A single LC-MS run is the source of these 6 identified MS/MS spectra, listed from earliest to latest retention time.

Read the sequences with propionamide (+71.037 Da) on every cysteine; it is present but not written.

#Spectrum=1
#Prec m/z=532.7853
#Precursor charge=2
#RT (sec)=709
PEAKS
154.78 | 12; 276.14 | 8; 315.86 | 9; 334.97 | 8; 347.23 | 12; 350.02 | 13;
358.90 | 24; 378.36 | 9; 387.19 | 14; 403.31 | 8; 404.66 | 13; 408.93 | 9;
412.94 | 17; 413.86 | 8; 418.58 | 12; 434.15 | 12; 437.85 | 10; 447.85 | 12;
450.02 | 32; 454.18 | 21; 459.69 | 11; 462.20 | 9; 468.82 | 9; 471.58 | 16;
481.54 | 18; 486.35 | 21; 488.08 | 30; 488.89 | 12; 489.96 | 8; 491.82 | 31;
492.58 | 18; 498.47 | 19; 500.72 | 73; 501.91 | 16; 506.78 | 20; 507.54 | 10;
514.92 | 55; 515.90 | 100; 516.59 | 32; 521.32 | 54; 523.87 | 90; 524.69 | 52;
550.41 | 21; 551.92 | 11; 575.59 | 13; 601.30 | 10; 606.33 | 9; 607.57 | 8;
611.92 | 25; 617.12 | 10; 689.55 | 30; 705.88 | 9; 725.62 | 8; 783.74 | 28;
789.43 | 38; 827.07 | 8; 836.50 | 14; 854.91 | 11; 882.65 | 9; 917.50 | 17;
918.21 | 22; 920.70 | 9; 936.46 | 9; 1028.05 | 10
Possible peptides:
* M(ox)TKAELVEK, fairly confident, 95%
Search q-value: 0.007 | Source protein: HU family DNA-binding protein (Defa_26340, A0ABQ0EBX0) | Neutral mass: 1063.556 Da
Peak identities: y2 (276.14), y7²⁺ (408.93), y4 (488.08), y4 isotope (488.89), p-H2O²⁺ (523.87), y5 (617.12), b7 (789.43), y8 (917.50), b8 (918.21)

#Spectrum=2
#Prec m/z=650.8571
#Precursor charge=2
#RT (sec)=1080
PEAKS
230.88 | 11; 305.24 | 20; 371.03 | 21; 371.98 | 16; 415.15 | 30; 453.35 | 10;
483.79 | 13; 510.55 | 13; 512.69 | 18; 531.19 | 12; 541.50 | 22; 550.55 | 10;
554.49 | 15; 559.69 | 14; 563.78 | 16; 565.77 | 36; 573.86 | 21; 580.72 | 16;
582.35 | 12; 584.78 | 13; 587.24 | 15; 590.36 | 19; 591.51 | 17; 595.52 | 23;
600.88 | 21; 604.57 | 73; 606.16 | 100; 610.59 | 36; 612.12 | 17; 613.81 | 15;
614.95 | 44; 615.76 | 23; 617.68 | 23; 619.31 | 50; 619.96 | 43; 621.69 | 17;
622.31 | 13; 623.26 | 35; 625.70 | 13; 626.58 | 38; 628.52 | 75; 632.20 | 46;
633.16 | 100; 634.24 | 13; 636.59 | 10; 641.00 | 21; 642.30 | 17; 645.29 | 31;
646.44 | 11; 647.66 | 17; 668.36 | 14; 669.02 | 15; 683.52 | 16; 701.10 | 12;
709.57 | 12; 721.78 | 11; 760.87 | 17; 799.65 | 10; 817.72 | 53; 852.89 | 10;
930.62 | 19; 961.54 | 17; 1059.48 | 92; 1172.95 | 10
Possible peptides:
* IKELGGEPTTQK, fairly confident, 90%
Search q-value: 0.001 | Source protein: Bacterioferritin (Defa_09500, A0ABQ0E6V6) | Neutral mass: 1299.700 Da
Peak identities: b3 (371.03), b5 (541.50), y9 (930.62), y10 (1059.48)

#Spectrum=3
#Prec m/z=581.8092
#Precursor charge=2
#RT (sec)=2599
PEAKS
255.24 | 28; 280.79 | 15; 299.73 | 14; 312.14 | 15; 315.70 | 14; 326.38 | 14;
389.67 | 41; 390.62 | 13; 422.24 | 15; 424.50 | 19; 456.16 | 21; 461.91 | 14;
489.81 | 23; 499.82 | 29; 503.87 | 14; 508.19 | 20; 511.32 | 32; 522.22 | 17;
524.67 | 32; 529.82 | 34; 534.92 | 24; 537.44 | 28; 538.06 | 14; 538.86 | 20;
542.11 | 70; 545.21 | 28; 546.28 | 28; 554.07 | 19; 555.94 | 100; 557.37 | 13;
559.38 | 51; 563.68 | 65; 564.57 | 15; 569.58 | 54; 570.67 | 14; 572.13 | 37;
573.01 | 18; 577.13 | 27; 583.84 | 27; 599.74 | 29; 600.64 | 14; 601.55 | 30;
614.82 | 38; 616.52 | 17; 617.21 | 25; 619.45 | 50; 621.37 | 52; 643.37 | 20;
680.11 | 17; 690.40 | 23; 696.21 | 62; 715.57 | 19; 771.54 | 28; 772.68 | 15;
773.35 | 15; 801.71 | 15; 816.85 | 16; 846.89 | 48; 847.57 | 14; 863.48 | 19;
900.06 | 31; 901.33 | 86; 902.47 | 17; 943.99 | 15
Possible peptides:
* DTVILTAGCAK, fairly confident, 85%
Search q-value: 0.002 | Source protein: Hydroxylamine reductase (hcp, A0ABQ0E562) | Neutral mass: 1161.604 Da
Peak identities: y8²⁺ (424.50), y10²⁺ (524.67), y6 (621.37), b6 (643.37), b8 (771.54), b8 isotope (772.68), y8 (847.57)

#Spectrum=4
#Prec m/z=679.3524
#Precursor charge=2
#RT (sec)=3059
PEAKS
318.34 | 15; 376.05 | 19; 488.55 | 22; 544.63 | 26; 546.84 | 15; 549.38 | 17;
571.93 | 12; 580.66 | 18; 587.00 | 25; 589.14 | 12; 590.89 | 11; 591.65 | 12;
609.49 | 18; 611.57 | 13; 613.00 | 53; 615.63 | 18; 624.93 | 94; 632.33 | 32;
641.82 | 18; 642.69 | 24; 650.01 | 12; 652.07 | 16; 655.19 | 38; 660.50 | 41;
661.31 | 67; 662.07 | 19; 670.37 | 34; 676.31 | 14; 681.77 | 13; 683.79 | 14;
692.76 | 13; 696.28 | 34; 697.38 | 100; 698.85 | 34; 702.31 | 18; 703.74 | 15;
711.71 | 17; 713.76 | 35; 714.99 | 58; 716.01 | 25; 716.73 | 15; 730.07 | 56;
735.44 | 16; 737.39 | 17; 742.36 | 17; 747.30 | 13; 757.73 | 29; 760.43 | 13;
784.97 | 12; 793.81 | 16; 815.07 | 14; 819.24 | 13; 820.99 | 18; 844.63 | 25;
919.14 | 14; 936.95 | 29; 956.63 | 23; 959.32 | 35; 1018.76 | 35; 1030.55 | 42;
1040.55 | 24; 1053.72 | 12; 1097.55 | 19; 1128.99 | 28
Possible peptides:
* VEVADVEQGIGNK, fairly confident, 90%
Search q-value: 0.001 | Source protein: Cadherin domain-containing protein (Defa_25010, A0ABQ0EBK4) | Neutral mass: 1356.690 Da
Peak identities: y3 (318.34), p-H2O²⁺ (670.37), b7 (742.36), y8 (844.63), y9 (959.32), y10 (1030.55), b10 (1040.55), b11 (1097.55)

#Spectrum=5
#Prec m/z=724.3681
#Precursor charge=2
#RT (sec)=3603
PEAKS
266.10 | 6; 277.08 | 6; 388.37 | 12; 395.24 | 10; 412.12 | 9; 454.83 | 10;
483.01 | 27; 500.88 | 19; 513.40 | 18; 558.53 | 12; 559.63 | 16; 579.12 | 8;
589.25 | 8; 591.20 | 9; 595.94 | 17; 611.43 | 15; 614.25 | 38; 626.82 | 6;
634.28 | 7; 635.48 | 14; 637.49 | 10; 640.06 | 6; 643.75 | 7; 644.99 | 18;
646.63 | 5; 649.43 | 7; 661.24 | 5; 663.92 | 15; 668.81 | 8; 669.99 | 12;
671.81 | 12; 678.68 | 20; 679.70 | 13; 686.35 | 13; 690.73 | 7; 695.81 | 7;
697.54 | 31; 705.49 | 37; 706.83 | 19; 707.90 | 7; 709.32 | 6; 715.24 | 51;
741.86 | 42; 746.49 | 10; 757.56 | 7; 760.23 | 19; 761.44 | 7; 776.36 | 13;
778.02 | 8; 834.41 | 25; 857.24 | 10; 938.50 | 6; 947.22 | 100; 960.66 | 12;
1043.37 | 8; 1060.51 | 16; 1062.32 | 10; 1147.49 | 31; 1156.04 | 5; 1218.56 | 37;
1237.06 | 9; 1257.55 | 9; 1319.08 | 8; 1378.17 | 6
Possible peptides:
* TQASILENDDTLK, confident, 99%
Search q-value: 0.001 | Source protein: HdeA/HdeB family protein (Defa_00790, A0ABQ0E4D0) | Neutral mass: 1446.722 Da
Peak identities: b5-H2O (483.01), y5 (591.20), b6 (614.25), y6 (705.49), p-H2O²⁺ (715.24), y7 (834.41), b8 (857.24), y8 (947.22), y9-NH3 (1043.37), y9 (1060.51), y10 (1147.49), y11 (1218.56)

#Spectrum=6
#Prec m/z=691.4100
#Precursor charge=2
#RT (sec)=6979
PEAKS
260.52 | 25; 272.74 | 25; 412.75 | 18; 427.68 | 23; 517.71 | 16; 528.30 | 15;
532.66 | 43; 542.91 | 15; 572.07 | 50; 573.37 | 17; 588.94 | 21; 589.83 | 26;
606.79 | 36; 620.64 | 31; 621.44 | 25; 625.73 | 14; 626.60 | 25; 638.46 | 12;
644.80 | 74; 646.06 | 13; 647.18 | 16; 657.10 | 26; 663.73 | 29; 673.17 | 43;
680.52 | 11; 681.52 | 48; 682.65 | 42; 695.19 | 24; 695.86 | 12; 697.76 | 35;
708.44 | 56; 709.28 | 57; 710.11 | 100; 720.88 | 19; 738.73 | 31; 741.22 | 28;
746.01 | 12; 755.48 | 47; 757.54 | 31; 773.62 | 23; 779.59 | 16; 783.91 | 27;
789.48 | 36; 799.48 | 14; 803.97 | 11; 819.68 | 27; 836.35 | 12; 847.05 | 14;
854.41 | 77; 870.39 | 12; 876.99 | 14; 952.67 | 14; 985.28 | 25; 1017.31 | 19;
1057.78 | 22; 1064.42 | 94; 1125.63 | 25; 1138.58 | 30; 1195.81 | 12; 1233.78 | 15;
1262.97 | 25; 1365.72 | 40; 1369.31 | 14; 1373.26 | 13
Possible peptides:
* IGFPIPLTGEIPK, confident, 98%
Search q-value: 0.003 | Source protein: ABC transporter substrate-binding protein (Defa_00720, A0ABQ0E4B5) | Neutral mass: 1380.805 Da
Peak identities: y8²⁺ (427.68), b5 (528.30), y10²⁺ (532.66), y11²⁺ (606.79), y7 (757.54), y8 (854.41), y10 (1064.42), b11 (1138.58)

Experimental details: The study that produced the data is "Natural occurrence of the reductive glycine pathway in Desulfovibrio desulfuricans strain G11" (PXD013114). Biological source: Desulfovibrio falkowii. Cell pellets sonicated; 10 µg protein on C18 Empore stage-tip, DTT reduction, alkylation, on-tip trypsin digestion; nanoLC (Magic C18AQ) with LTQ-Orbitrap XL, label-free. Experimental condition: strain: G11 (DSM 7057); material: cells; medium: heterotrophic (acetate/H2/CO2/sulphate); time: late exponential phase. The proteins had been digested by trypsin. Fragmentation by CID. Low-resolution MS/MS; allow 0.5 m/z on fragment masses.